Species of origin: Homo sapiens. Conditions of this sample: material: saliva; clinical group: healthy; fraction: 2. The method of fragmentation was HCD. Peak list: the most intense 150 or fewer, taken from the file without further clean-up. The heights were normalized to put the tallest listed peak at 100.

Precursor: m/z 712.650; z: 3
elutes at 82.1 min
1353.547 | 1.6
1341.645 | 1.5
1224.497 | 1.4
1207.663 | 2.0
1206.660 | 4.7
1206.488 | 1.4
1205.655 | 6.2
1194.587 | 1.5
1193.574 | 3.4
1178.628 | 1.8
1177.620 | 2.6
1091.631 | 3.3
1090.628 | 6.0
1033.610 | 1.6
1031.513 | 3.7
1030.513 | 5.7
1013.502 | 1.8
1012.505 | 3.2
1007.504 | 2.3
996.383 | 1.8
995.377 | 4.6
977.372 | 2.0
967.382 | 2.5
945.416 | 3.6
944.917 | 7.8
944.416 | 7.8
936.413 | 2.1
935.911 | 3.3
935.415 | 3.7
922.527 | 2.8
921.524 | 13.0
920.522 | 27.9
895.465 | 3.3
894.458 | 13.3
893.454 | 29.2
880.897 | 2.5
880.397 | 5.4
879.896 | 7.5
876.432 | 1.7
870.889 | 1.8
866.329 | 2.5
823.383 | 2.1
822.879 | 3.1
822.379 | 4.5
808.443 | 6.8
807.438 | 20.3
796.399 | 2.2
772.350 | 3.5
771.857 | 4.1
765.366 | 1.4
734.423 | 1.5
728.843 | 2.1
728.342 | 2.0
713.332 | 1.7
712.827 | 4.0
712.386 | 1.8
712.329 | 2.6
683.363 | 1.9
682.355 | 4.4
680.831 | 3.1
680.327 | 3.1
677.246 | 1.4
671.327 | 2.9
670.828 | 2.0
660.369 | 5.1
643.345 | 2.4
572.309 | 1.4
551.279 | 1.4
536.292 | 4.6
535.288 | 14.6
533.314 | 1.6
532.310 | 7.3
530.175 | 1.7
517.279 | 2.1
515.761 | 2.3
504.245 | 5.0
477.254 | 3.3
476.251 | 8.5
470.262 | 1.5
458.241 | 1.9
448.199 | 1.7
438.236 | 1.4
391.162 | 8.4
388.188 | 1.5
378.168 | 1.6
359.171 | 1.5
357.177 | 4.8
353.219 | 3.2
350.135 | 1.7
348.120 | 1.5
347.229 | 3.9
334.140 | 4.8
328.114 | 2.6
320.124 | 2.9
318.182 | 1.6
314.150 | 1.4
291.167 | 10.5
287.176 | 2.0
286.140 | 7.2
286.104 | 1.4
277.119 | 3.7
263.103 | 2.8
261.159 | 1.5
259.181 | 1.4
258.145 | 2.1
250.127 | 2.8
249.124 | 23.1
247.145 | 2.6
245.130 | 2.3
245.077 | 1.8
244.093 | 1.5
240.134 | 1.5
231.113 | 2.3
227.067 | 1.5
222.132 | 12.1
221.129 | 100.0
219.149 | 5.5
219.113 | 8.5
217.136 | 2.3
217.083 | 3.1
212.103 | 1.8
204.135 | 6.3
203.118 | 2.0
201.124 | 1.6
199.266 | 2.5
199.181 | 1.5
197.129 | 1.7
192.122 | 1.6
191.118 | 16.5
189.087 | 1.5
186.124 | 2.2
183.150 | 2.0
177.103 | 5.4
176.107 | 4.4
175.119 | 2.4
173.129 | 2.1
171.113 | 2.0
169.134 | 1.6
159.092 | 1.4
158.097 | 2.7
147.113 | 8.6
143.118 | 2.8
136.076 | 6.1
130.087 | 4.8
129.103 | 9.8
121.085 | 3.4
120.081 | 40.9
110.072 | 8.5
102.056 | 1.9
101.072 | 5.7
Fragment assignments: y1+ +K 147.113, y2+ +G 204.135, y3+ +S 291.167, y4+ +F 438.236, y5+ +P 535.288, y6+ +F 682.355, y7+ +N 796.399, y8+ +P 893.454, y9+ +H 1030.513, y9++ 515.761, y10+ +Y 1193.574, y11++ +F 670.828, y12++ +N[+0.9840] 728.342, y13++ +S 771.857, y14++ +T 822.379, y15++ +D 879.896, y16++ +E 944.416, b2+ +TF 249.124, b3+ +E 378.168, y1-H2O+ 129.103, y1-NH3+ 130.087, y2-H2O+ 186.124, y5-H2O+ 517.279, y8-NH3+ 876.432, y9-H2O+ 1012.505, y15-H2O++ 870.889, y16-H2O++ 935.415, b2-H2O+ 231.113, a2+ 221.129, int. TS 189.087, int. PN 212.103, int. DT 217.083, int. FP-CO 217.136, int. ED-H2O 227.067, int. ED 245.077, int. FP 245.130, int. N[+0.9840]F 263.103, int. FE 277.119, int. SN[+0.9840]F 350.135, int. PNF 359.171, int. FYH 448.199, immonium E 102.056, immonium H 110.072, immonium F 120.081, immonium Y 136.076, immonium F isotope 121.085, a2+ isotope 222.132, b2+ isotope 250.127, y5+ isotope 536.292, y11++ isotope 671.327, y6+ isotope 683.363, y12++ isotope 728.843, y14++ isotope 822.879, y14++ 2nd isotope 823.383, y15++ isotope 880.397, y15++ 2nd isotope 880.897, y8+ isotope 894.458, y8+ 2nd isotope 895.465, y16-H2O++ isotope 935.911, y16-H2O++ 2nd isotope 936.413, y16++ isotope 944.917, y16++ 2nd isotope 945.416, y9-H2O+ isotope 1013.502, y9+ isotope 1031.513, y10+ isotope 1194.587
Plausible peptides:
* TFEDTSN[+0.9840]FYHPNFPFSGK (very high)
Mods: deamidation on N7
Calculated mass: 2134.9272 Da
Matched intensity: 58%
Bonds covered: 16 of 17
Species: Homo sapiens
Neutral mass: 2134.928 Da
Order taken from the database: T1-F2